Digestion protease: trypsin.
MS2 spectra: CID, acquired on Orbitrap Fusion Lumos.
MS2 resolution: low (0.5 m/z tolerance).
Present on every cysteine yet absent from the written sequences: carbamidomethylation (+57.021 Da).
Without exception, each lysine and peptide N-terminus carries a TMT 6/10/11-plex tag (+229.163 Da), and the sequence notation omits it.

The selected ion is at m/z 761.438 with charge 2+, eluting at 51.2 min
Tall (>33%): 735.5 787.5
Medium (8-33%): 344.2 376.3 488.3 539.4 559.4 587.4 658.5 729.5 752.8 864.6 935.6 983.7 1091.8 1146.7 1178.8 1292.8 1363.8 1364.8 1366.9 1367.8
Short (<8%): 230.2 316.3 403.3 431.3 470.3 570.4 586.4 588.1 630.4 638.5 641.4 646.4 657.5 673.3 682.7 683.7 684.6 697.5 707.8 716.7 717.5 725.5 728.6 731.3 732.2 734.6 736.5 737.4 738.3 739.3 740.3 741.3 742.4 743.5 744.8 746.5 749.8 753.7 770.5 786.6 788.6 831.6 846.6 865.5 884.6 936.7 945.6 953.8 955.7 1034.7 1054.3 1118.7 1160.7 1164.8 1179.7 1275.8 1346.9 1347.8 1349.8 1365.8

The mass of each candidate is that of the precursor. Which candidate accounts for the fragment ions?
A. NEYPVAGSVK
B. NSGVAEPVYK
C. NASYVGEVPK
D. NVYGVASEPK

Candidate B: NSGVAEPVYK. Matched ions (b and y): 4 for A, 18 for B, 4 for C and 4 for D.

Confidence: 0.99
Peaks accounted for:
* 316.3 = a1
* 344.2 = b1
* 376.3 = y1
* 403.3 = a2
* 431.3 = b2
* 488.3 = b3
* 539.4 = y2
* 559.4 = a4
* 587.4 = b4
* 630.4 = a5
* 638.5 = y3
* 658.5 = b5
* 735.5 = y4
* 736.5 = y4 isotope
* 752.8 = precursor-H2O^2+
* 770.5 = b6-NH3
* 787.5 = b6
* 788.6 = b6 isotope
* 846.6 = y5-H2O
* 864.6 = y5
* 865.5 = y5 isotope
* 884.6 = b7
* 935.6 = y6
* 936.7 = y6 isotope
* 955.7 = a8
* 983.7 = b8
* 1034.7 = y7
* 1091.8 = y8
* 1146.7 = b9
* 1178.8 = y9
* 1179.7 = y9 isotope